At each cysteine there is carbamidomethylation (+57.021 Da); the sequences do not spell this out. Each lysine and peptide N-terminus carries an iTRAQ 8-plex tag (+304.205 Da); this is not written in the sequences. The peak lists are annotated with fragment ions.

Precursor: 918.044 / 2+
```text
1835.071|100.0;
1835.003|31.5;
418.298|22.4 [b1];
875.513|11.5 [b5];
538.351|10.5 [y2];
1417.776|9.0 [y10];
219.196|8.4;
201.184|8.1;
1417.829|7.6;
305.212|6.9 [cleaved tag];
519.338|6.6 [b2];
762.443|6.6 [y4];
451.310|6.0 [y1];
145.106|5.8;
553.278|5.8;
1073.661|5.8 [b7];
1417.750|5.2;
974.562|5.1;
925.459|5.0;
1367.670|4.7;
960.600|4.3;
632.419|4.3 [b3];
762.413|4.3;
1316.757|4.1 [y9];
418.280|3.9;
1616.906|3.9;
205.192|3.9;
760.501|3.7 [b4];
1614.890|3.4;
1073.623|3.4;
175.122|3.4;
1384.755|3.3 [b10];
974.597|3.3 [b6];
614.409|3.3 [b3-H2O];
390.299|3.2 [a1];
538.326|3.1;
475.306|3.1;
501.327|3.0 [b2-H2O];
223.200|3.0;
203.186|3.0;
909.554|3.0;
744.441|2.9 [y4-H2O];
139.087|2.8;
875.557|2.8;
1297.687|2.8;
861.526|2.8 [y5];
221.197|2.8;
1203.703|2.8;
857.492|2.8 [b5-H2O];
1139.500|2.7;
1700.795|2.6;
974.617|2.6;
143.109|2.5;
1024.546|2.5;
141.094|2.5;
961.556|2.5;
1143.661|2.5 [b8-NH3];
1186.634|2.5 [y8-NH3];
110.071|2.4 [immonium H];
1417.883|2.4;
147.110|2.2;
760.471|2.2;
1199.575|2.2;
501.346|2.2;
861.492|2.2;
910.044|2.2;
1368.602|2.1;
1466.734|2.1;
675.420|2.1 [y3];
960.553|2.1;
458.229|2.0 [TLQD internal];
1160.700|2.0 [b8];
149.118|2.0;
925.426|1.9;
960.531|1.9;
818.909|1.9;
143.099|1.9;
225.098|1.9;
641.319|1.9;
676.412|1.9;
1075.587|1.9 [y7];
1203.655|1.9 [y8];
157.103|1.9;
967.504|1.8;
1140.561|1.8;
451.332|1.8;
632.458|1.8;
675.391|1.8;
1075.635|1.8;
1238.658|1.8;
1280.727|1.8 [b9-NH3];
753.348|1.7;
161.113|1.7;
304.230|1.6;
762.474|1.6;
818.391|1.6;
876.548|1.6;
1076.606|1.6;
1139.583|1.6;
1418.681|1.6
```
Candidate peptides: {"ITLQDVVSHSK": 0.99}
Molecular formula: C67[13C]14H139N21[15N]2O24; Share of listed intensity explained: 30%; Bonds covered: 10 of 10; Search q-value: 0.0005; Order not shown by the fragments: none

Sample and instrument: Species of origin: Felis catus. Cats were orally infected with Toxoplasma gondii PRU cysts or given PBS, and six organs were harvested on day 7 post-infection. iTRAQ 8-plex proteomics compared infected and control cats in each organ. Conditions of this sample: time: 7 days post-infection. Proteins were proteolysed with trypsin. The data come from TripleTOF 5600.